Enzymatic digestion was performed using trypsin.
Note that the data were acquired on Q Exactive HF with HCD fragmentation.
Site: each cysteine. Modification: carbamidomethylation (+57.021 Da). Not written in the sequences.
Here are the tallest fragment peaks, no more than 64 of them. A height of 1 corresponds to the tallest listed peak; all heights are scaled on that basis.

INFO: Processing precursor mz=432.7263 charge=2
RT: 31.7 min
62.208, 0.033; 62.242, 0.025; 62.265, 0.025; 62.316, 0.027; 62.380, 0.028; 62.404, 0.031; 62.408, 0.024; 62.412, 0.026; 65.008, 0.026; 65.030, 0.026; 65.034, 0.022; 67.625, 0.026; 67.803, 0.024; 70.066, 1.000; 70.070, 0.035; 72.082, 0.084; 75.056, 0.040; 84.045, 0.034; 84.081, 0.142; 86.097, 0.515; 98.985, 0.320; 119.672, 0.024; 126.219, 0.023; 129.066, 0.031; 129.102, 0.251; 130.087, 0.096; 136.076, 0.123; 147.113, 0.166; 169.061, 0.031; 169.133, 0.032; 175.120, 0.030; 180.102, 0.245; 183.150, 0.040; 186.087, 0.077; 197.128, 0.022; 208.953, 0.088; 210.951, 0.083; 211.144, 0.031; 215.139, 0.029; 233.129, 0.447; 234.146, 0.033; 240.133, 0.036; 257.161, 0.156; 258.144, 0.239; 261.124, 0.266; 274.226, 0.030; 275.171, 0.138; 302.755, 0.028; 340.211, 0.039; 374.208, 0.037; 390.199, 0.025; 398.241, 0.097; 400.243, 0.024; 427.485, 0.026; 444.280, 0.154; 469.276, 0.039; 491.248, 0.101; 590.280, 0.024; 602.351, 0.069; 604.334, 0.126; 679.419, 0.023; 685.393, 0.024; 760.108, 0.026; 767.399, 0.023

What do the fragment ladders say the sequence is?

With a charge of 2+, the precursor at m/z 432.7263 amounts to 863.438 Da as a neutral molecule.

y ions in order from the C-terminus, measured from water plus a proton (19.018):
y1 147.113: +128.095 = K
y2 275.171: +128.058 = Q
y3 390.199: +115.028 = D
y4 491.248: +101.049 = T
y5 604.334: +113.086 = L/I
y6 767.399: +163.065 = Y
Difference between MH+ and the last y ion: 97.05 = P

b series, reading in from the N-terminus, initial value a proton (1.007):
b2 261.124: +260.117 = maybe L/I + M(+15.99), or P + Y; order not shown
b3 374.208: +113.084 = L/I
b5 590.280: +216.072 = maybe D + T, or E + S; order not shown
From: last b ion; to: whole peptide (MH+ - H2O); difference: 256.15 = maybe K + Q; order not shown

Answer: the peptide is PYLTDQK, with calculated mass 863.439 Da. The ladders do not distinguish L from I.

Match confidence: very high
Explained peaks: 70.066 immonium P, 86.097 immonium L/I, 233.129 a(2), 261.124 b(2), 129.102 y(1)-H2O, 258.144 y(2)-NH3, 147.113 y(1), 257.161 y(2)-H2O, 84.081 immonium K-NH3, 275.171 y(2), 604.334 y(5), 136.076 immonium Y, 491.248 y(4), 130.087 y(1)-NH3, 374.208 b(3), 84.045 immonium Q-NH3, 215.139 LT internal, 390.199 y(3), 590.280 b(5), 767.399 y(6), 197.128 LT-H2O internal